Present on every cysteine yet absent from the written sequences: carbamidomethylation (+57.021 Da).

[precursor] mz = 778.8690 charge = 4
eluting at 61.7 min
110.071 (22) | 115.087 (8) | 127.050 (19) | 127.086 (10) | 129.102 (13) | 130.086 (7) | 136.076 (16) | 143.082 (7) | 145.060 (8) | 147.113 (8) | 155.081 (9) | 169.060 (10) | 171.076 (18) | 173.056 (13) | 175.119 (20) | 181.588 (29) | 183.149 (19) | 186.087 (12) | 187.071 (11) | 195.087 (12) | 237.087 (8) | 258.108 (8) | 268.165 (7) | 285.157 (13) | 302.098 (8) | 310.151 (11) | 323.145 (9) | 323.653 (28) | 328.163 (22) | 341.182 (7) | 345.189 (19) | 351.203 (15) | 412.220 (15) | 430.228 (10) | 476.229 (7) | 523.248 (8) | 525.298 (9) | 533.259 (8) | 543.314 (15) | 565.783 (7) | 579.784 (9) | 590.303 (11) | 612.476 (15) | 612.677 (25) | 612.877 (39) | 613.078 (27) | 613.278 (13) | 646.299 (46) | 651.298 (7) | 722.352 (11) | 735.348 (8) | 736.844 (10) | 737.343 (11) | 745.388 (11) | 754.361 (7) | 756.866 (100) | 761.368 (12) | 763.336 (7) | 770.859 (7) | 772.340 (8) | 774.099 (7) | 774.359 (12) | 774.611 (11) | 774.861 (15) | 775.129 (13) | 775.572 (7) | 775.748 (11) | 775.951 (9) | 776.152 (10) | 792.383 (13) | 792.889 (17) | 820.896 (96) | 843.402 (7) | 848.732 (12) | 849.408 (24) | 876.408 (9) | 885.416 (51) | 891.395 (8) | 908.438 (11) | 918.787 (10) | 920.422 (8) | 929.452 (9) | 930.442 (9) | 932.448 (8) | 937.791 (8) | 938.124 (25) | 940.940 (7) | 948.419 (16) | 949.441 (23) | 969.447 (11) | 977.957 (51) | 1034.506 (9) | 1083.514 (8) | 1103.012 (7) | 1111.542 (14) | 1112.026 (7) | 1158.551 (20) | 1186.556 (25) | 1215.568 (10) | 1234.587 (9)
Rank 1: GDEGPIGHQGPIGQEGAP[Oxidation]GRP[Oxidation]GSP[Oxidation]GLP[Oxidation]GMP[Oxidation]GR (70%)
Matched peaks: y15(2+) (756.87); y17(2+) (820.90); y18(2+) (885.42); y20(2+) (977.96); y6 (646.30); y6(2+) (323.65); y12 (1186.56); y29(3+) iso1 (938.12); y19(2+) (949.44); y3-NH3 (328.16); immonium H (110.07); y1 (175.12); b12 (1158.55); y3 (345.19); internal P[Oxidation]G (171.08); y16(2+) iso1 (792.89); b10 (948.42); parent-NH3(4+) iso1 (774.86); y23(2+) (1111.54); b2 (173.06); y16(2+) (792.38); parent-H2O(4+) (774.36); internal QG (186.09); internal GH (195.09); y26(3+) (848.73); parent-NH3(4+) (774.61); internal EG (187.07); y20-NH3(2+) (969.45); y22(3+) (722.35); internal PIGHQG (590.30); b15(2+) iso1 (737.34); y28(3+) (918.79); internal EG-H2O (169.06); b15(2+) (736.84); internal GP-CO (127.09); b13 (1215.57); y18-H2O(2+) (876.41); internal GP (155.08); y21(2+) (1034.51); y9 (929.45); internal GHQ (323.15); b12(2+) (579.78); b23-H2O(2+) (1083.51); internal QE (258.11); b9 (891.40); a10 (920.42); y29(3+) (937.79); b3 (302.10); a8 (735.35); a2 (145.06); y19-NH3(2+) (940.94); y23-NH3(2+) (1103.01); internal P[Oxidation]G-CO (143.08); b8 (763.34); internal GPI (268.17); internal GLP[Oxidation]G (341.18); y4 (476.23)

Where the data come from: Taxonomy: Homo sapiens. The proteins underwent trypsin digestion. Which instrument and fragmentation? Orbitrap Eclipse and HCD.